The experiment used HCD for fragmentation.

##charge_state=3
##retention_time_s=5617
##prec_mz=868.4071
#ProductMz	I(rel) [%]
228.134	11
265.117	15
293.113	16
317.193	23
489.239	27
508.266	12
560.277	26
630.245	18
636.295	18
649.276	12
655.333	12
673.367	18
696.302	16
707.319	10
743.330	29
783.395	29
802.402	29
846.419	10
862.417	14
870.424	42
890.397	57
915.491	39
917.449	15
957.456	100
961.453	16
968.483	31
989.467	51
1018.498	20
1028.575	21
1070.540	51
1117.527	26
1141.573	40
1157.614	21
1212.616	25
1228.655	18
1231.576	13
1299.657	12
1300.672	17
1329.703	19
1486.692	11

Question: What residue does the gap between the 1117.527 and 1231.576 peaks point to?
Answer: Gap of 114.049 observed, consistent with residue mass 114.043 for asparagine (N).

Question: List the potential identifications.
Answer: DRDQDLFVQNC[Carbamidomethyl]AALSSGAFWFR [near certain]

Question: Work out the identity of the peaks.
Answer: y8 at 957.46, b7 at 890.40, b8 at 989.47, y9 at 1070.54, y7 at 870.42, y10 at 1141.57, b6 at 743.33, y6 at 783.40, b9 at 1117.53, y11 at 1212.62, b5 at 630.25, b11^2 at 696.30, b10 at 1231.58, y3 at 508.27, y4 at 655.33, VQ internal at 228.13, y13 at 1486.69